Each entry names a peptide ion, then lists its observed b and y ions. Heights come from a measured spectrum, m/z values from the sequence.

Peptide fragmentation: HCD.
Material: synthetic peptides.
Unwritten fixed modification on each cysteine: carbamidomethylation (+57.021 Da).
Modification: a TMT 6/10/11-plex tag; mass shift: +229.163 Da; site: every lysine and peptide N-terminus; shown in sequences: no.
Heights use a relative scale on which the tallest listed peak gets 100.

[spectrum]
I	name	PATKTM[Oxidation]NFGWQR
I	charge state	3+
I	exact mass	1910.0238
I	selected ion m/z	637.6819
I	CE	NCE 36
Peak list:
(175.119 100) "y1"
(398.260 29) "b2"
(428.786 29) "b4^2+"
(479.310 14) "b5^2+"
(499.308 14) "b3"
(546.278 14) "y4"
(609.849 14) "b7^2+"
(683.384 14) "b8^2+"
(693.347 14) "y5"
(711.894 29) "b9^2+"
(807.390 29) "y6"
(868.963 14) "b11^2+"

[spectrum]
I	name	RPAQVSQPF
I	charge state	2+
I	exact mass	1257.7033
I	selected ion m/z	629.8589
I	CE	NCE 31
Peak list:
(166.086 5) "y1"
(263.139 100) "y2"
(341.714 4) "b4^2+"
(386.271 9) "b1"
(391.198 1) "y3"
(391.248 4) "b5^2+"
(434.764 14) "b6^2+"
(498.793 77) "b7^2+"
(547.319 10) "b8^2+"
(554.361 1) "b3"
(682.420 5) "b4"
(781.488 7) "b5"
(868.520 17) "b6"
(873.446 1) "y8"
(996.579 60) "b7"

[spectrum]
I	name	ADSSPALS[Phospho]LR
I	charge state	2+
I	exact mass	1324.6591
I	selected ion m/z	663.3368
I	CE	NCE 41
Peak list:
(175.119 100) "y1"
(288.203 27) "y2"
(301.207 28) "b1"
(416.234 75) "b2"
(503.266 32) "b3"
(590.298 67) "b4"
(687.351 6) "b5"
(758.388 27) "b6"
(871.472 3) "b7"

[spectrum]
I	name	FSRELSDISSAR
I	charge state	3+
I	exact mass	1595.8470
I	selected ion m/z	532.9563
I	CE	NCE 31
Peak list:
(175.119 25) "y1"
(420.220 12) "y4"
(532.782 100) "b7^2+"
(632.840 12) "b9^2+"
(676.356 25) "b10^2+"
(711.875 25) "b11^2+"
(735.363 25) "y7"

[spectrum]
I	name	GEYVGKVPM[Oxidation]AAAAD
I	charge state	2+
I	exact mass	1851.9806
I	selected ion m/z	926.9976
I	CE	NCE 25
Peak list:
(287.192 2) "b1"
(416.234 12) "b2"
(579.298 7) "b3"
(596.361 32) "b7^2+"
(662.281 53) "y7"
(678.366 18) "b4"
(718.405 15) "b9^2+"
(735.387 3) "b5"
(753.923 22) "b10^2+"
(761.350 7) "y8"
(789.442 54) "b11^2+"
(824.960 77) "b12^2+"
(860.479 100) "b13^2+"
(1092.645 11) "b6"
(1175.629 8) "y10"
(1191.714 40) "b7"
(1274.698 3) "y11"
(1437.761 3) "y12"

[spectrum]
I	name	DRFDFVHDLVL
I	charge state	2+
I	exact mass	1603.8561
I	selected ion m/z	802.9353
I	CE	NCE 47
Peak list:
(231.170 5) "y2"
(345.197 26) "b1"
(455.735 42) "b5^2+"
(459.281 18) "y4"
(501.298 13) "b2"
(505.269 18) "b6^2+"
(573.798 18) "b7^2+"
(631.312 55) "b8^2+"
(648.367 8) "b3"
(763.394 100) "b4"
(910.462 39) "b5"
(1009.530 18) "b6"

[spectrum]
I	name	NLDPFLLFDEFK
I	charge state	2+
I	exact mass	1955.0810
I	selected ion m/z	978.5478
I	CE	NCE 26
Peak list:
(344.213 6) "b1"
(376.276 6) "y1"
(457.297 10) "b2"
(523.344 8) "y2"
(572.324 100) "b3"
(652.387 17) "y3"
(767.414 5) "y4"
(816.445 4) "b5"
(914.482 8) "y5"
(929.529 8) "b6"
(1027.566 7) "y6"
(1042.613 7) "b7"
(1140.650 3) "y7"
(1189.682 3) "b8"
(1304.709 12) "b9"
(1384.771 67) "y9"
(1433.751 4) "b10"
(1499.798 7) "y10"
(1580.820 3) "b11"
(1612.882 3) "y11"